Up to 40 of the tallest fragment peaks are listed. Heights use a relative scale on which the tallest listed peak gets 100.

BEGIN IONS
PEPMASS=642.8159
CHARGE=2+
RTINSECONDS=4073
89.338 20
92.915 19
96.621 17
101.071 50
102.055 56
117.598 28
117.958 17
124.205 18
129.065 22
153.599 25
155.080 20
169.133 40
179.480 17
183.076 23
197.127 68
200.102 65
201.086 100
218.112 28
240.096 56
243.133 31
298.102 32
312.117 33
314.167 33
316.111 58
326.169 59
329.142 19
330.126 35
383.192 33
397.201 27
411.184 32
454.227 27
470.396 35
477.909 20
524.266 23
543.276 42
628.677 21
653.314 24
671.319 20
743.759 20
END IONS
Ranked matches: {"EADLLEAPVEQA": 0.90}
Mods: none | Formula: C55H89N13O22 | Mass error: -5.7 ppm | Intensity explained: 55% | Bond coverage: 5 of 11 | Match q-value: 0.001 | Protein: Segregation and condensation protein B (scpB, A0A0K2G9Y9) | Protein positions: 272-283 | Species: Nitrospira moscoviensis | Order taken from the database: E1-A2, L4-E6, P8-E10, Q11-A12
Fragment annotation:
mz,ion
101.071,immonium Q
102.055,a1
183.076,b2-H2O
200.102,y2-H2O
201.086,b2
218.112,y2
298.102,b3-H2O
314.167,internal-LEA
316.111,b3
326.169,internal-PVE
329.142,y3-H2O
330.126,y3-NH3
411.184,b4-H2O
454.227,internal-PVEQ
524.266,b5-H2O
543.276,y5
653.314,b6-H2O
671.319,b6

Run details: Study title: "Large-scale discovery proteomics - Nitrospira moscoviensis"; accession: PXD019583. The sample derives from Nitrospira moscoviensis. Sample conditions: run type: fraction series; strain: M-1; genome: NZ_CP011801.1; material: cells; medium: NOB mineral salts medium with nitrite; setting: membrane bioreactor, steady state; extract: soluble protein fraction, high pH reversed-phase fractionated; fraction: high pH fraction 1. Digestion protease: trypsin. Run on Q Exactive.